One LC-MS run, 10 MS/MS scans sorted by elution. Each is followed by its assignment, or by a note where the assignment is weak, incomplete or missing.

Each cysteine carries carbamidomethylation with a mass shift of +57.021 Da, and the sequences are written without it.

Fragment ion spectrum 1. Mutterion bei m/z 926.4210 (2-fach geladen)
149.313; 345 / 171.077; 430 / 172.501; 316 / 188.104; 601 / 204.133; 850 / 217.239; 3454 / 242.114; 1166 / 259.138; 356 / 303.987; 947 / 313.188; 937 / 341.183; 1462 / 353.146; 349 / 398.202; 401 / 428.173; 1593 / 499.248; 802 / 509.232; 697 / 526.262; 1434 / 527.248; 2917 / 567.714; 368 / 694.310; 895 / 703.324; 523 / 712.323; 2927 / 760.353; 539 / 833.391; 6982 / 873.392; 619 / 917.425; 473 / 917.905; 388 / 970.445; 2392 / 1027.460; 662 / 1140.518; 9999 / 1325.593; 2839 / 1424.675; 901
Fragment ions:
* 204.133 = y2
* 703.324 = y7
* 760.353 = y8
* 873.392 = y9
* 970.445 = y10
* 1027.460 = y11
* 1140.518 = y12
* 1325.593 = y14
* 1424.675 = y15
* 833.391 = y18^2+
* 428.173 = b5
* 527.248 = b6
* 712.323 = b8
* 509.232 = b6-H2O
* 694.310 = b8-H2O
* 499.248 = a6
* 917.425 = prec-H2O^2+
* 917.905 = prec-NH3^2+
* 171.077 = int. P(ox)G
* 242.114 = int. QP(ox)
* 341.183 = int. P(ox)GAV
* 398.202 = int. VGQP(ox)
* 526.262 = int. P(ox)GAVGQ
Putative IDs:
- GEP(ox)GAVGQP(ox)GPP(ox)GPSGEEGK (70%)
- something else (30%)

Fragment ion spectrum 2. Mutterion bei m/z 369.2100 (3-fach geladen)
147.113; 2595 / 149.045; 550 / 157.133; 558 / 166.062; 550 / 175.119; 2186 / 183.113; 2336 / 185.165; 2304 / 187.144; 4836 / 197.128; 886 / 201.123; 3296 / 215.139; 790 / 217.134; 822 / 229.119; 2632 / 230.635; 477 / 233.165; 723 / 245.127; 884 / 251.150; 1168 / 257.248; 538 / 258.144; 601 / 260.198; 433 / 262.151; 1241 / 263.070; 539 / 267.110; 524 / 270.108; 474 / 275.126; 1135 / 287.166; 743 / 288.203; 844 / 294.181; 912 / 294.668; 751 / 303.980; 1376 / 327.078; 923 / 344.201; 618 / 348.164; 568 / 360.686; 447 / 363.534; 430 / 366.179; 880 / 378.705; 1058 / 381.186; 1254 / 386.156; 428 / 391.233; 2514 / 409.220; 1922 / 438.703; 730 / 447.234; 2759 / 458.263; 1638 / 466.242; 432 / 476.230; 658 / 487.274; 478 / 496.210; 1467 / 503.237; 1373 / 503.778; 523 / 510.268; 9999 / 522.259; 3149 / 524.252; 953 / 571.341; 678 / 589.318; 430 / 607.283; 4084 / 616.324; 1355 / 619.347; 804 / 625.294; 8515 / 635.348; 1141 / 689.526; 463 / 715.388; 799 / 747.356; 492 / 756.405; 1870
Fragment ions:
* 147.113 = y1
* 294.181 = y2
* 391.233 = y3
* 619.347 = y5
* 756.405 = y6
* 378.705 = y6^2+
* 447.234 = y7^2+
* 503.778 = y8^2+
* 487.274 = b4
* 616.324 = b5
* 715.388 = b6
* 185.165 = a2
* 363.534 = prec-NH3^3+
Putative IDs:
- VIHHEVPFK (99%)
Formula: C53H80N14O12
Theoretical neutral mass: 1104.6080 Da
Mass error: +0.1 ppm
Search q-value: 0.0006
Organism: Bos taurus
Specificity: one end was not made by the enzyme
Residues the ladder does not order: none

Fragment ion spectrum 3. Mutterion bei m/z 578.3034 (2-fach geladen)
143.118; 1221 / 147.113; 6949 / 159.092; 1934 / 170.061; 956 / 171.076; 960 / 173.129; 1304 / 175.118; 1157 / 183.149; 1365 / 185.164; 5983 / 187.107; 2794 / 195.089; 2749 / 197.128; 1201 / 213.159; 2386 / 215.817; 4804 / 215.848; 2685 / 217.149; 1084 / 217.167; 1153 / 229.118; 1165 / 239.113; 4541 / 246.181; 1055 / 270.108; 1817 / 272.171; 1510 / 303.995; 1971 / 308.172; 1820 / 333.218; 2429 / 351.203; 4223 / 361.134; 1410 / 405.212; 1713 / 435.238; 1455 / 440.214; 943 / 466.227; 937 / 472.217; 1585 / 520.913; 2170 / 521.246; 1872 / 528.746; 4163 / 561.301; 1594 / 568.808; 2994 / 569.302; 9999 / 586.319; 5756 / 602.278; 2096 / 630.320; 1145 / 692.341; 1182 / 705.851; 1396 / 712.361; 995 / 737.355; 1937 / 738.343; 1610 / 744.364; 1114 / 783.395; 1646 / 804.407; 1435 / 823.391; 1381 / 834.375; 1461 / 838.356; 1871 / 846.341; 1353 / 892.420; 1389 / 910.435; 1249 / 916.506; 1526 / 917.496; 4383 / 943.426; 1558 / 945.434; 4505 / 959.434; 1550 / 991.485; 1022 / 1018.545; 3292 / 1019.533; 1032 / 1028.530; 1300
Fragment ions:
* 147.113 = y1
* 246.181 = y2
* 333.218 = y3
* 804.407 = y7
* 917.496 = y8
* 1018.545 = y9
* 239.113 = b2
* 823.391 = b7
* 910.435 = b8
* 892.420 = b8-H2O
* 991.485 = b9-H2O
* 569.302 = prec-H2O^2+
Putative IDs:
- HTLN(deam)QIDSVK (65%)
- HTLNQ(deam)IDSVK (35%)
Too few site-determining ions to place the modification firmly.
Organism: Bos taurus

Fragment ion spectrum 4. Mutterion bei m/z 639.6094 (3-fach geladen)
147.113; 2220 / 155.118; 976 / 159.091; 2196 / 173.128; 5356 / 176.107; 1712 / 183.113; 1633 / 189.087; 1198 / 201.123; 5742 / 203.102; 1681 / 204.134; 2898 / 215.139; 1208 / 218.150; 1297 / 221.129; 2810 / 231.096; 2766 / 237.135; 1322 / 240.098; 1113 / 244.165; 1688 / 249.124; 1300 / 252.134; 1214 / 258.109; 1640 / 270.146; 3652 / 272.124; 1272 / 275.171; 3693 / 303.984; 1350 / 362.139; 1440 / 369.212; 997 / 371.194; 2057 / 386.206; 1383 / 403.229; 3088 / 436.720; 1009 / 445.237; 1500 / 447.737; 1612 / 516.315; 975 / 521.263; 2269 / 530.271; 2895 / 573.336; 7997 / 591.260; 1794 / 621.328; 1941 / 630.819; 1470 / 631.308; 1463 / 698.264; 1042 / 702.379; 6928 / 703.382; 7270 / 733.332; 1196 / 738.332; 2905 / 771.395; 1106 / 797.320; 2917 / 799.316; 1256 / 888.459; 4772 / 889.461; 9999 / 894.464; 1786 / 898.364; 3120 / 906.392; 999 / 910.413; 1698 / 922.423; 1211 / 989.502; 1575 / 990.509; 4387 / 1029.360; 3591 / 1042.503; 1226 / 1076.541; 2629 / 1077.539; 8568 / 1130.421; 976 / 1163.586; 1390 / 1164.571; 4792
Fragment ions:
* 147.113 = y1
* 218.150 = y2
* 591.260 = y5
* 738.332 = y6
* 898.364 = y7
* 231.096 = b2
* 362.139 = b3
* 201.123 = y2-NH3
* 203.102 = a2
Putative IDs:
- TEMIQETGQCFDEEAK with an M+1 precursor (90%)
Formula: C78H122N20O32S2
Theoretical neutral mass: 1914.7975 Da
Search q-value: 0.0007
Organism: Bos taurus
Residues the ladder does not order: T1-E2, I4-Q9, D12-E14

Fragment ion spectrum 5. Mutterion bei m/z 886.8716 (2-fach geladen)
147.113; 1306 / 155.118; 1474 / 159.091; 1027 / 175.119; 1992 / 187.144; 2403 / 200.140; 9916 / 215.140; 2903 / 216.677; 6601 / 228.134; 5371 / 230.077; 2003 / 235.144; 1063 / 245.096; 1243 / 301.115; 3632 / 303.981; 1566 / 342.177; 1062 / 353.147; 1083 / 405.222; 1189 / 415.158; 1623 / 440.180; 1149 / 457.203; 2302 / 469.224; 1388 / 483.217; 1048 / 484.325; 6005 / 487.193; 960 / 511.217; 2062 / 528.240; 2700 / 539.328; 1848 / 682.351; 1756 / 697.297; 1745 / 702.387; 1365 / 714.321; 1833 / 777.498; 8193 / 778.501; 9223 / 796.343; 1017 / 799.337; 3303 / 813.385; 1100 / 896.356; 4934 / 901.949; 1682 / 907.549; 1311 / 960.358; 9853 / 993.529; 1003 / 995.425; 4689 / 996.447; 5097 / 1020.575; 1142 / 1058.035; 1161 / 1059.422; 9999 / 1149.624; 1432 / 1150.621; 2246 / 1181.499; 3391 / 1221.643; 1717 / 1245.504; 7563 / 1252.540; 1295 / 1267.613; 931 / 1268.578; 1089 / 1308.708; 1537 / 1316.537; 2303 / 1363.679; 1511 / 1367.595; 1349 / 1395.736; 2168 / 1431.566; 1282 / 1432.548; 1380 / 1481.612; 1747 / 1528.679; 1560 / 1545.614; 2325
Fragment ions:
* 175.119 = y1
* 469.224 = y3
* 960.358 = y7
* 1059.422 = y8
* 1245.504 = y9
* 1316.537 = y10
* 1431.566 = y11
* 1545.614 = y12
* 228.134 = b2
* 342.177 = b3
* 457.203 = b4
* 528.240 = b5
* 714.321 = b6
* 813.385 = b7
* 405.222 = y3-CH4SO
* 896.356 = y7-CH4SO
* 995.425 = y8-CH4SO
* 1181.499 = y9-CH4SO
* 1252.540 = y10-CH4SO
* 1481.612 = y12-CH4SO
* 440.180 = b4-NH3
* 511.217 = b5-NH3
* 697.297 = b6-NH3
* 200.140 = a2
* 301.115 = int. NDA
* 487.193 = int. NDAW
* 159.091 = Imm-W
Putative IDs:
- NINDAWVCTN(deam)DM(ox)FR (95%)
Formula: C74H109N21O26S2
Theoretical neutral mass: 1771.7294 Da
Mass error: -0.4 ppm
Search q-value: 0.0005
Organism: Bos taurus
Residues the ladder does not order: N1-I2, C8-D11, M12-F13

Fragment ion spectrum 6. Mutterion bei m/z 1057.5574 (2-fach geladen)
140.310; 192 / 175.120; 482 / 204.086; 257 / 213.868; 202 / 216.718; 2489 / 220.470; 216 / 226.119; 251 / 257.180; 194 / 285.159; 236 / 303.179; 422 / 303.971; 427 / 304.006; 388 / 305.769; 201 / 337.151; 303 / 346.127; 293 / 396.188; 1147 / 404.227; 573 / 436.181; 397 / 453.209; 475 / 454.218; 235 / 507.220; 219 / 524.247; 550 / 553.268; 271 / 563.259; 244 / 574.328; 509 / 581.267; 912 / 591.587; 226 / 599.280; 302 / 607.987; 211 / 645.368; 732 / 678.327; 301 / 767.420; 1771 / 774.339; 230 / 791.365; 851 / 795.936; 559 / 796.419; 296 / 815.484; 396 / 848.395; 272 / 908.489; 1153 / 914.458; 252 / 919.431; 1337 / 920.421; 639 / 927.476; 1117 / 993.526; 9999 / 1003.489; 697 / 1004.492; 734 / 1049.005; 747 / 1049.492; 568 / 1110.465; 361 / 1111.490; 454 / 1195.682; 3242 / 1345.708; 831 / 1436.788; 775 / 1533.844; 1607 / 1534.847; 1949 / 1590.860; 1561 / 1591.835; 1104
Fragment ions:
* 175.120 = y1
* 303.179 = y3
* 404.227 = y4
* 574.328 = y6
* 645.368 = y7
* 815.484 = y9
* 1195.682 = y13
* 1436.788 = y16
* 1533.844 = y17
* 767.420 = y17^2+
* 1590.860 = y18
* 795.936 = y18^2+
* 908.489 = y20^2+
* 993.526 = y22^2+
* 396.188 = b5
* 524.247 = b6
* 581.267 = b7
* 678.327 = b8
* 791.365 = b9
* 848.395 = b10
* 919.431 = b11
* 507.220 = b6-NH3
* 563.259 = b7-H2O
* 774.339 = b9-NH3
* 226.119 = int. PQ
* 453.209 = int. P(ox)GPQG
* 1534.847 = y17 M+1
Putative IDs:
- GAP(ox)GPQGPP(ox)GAP(ox)GPLGIAGLTGAR (65%)
- something else (35%)

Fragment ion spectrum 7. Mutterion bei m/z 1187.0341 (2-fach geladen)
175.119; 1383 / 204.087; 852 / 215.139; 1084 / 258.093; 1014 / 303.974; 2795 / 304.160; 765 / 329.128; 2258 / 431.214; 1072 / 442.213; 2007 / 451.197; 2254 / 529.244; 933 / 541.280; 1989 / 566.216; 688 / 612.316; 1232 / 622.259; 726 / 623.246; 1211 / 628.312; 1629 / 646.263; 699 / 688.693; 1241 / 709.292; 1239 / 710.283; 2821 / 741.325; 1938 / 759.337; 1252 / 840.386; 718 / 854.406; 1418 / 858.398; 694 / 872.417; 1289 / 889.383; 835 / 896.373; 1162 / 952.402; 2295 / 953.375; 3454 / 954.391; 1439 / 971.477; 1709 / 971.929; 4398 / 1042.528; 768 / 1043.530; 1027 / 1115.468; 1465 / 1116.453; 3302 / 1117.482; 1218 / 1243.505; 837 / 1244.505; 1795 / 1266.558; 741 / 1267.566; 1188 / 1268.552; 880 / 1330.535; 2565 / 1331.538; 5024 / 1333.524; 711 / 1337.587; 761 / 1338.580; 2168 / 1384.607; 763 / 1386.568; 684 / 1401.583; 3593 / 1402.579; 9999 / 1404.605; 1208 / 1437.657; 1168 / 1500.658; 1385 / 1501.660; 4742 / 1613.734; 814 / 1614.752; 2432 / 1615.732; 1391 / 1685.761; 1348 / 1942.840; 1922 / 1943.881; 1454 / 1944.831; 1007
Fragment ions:
* 175.119 = y1
* 304.160 = y2
* 451.197 = y3
* 566.216 = y4
* 623.246 = y5
* 710.283 = y6
* 896.373 = y7
* 953.375 = y8
* 1116.453 = y9
* 1244.505 = y10
* 1331.538 = y11
* 1402.579 = y12
* 1501.660 = y13
* 1614.752 = y14
* 1685.761 = y15
* 1942.840 = y17
* 971.929 = y17^2+
* 215.139 = b2
* 431.214 = b4
* 759.337 = b7
* 872.417 = b8
* 971.477 = b9
* 1042.528 = b10
* 889.383 = y8-CH4SO
* 1338.580 = y12-CH4SO
* 741.325 = b7-H2O
* 854.406 = b8-H2O
* 258.093 = int. PC
* 329.128 = int. PCA
* 442.213 = int. PCAL
* 541.280 = int. PCALV
* 612.316 = int. PCALVA
Putative IDs:
- LTESPCALVASQYGWSGN(deam)M(ox)ER (98%)
Formula: C100H153N27O36S2
Theoretical neutral mass: 2372.0413 Da
Mass error: +5.2 ppm
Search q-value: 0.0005
Organism: Bos taurus
Residues the ladder does not order: L1-T2, E3-S4, P5-C6

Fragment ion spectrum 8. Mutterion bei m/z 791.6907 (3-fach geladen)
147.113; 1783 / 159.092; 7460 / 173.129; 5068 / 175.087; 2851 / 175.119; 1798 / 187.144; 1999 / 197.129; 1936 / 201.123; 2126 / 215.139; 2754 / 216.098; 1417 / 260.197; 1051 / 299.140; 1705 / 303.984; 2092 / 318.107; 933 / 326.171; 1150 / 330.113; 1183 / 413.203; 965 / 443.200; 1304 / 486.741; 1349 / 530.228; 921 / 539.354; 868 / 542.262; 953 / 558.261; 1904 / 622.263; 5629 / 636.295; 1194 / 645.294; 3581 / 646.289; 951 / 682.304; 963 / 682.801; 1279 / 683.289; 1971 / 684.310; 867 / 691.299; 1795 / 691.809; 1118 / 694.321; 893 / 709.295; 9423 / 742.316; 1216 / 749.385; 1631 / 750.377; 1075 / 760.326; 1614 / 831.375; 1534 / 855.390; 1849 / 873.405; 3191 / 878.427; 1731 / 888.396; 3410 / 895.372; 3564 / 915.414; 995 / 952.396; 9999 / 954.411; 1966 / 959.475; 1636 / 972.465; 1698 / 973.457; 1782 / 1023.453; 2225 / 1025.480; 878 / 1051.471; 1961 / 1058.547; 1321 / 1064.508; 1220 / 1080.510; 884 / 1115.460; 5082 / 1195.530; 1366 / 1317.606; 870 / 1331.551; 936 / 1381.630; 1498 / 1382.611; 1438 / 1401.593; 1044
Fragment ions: nothing assigned
Putative IDs: unidentified

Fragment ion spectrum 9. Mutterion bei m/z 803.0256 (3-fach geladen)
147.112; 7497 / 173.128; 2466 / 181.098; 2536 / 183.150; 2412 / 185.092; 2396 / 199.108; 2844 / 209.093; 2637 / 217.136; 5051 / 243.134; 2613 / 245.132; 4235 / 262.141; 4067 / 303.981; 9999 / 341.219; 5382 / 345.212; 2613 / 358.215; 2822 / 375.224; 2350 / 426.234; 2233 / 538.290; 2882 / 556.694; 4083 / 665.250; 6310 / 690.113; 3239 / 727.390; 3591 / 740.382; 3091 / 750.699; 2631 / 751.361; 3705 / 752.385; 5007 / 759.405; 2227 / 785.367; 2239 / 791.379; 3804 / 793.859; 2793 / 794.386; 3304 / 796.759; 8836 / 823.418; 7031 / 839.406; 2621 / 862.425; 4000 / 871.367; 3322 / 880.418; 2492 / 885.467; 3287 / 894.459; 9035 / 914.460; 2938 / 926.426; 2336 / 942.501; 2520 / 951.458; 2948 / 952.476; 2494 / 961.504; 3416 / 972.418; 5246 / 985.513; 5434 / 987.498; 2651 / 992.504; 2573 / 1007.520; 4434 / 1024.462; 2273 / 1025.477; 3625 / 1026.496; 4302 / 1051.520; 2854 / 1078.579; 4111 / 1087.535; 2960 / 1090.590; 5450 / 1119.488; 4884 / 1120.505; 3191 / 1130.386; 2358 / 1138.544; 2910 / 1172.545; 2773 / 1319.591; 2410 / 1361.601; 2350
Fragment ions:
* 147.112 = y1
* 262.141 = y2
* 375.224 = y3
* 538.290 = y4
* 752.385 = y6
* 823.418 = y7
* 894.459 = y8
* 1078.579 = y10
* 1130.386 = b10
* 209.093 = b2-H2O
* 199.108 = a2
Putative IDs:
- EPACDDPDTEQAALAAVDYIN(deam)K (90%)
Formula: C101H155N25O41S
Theoretical neutral mass: 2406.0533 Da
Mass error: +0.7 ppm
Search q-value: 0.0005
Organism: Bos taurus
Residues the ladder does not order: E1-E10, Q11-A12, A13-L14, V17-D18

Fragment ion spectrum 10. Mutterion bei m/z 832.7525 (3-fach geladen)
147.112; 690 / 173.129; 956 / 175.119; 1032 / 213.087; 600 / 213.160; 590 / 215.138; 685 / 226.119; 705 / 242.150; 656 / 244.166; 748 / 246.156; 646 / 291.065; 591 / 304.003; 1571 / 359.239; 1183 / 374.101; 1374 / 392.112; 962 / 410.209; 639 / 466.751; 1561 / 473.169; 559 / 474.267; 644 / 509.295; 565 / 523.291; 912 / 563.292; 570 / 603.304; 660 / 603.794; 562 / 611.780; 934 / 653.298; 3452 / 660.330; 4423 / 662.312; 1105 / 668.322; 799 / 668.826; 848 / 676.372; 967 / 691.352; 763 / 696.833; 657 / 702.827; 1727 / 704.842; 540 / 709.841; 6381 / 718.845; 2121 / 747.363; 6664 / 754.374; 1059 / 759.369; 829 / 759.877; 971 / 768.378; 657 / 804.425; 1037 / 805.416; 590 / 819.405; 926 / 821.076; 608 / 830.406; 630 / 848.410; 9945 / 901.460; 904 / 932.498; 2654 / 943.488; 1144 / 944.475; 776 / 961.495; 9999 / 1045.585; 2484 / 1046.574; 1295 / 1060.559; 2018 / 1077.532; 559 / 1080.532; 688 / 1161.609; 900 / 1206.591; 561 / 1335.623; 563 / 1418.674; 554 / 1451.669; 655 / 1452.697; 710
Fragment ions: nothing assigned
Putative IDs: unknown

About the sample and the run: Origin (species): Bos taurus. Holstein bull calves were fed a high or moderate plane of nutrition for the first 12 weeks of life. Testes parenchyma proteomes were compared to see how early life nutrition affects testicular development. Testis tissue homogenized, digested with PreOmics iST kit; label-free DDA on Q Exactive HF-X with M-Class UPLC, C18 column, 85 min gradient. The protein sample was treated with trypsin for digestion. Fragmentation by HCD.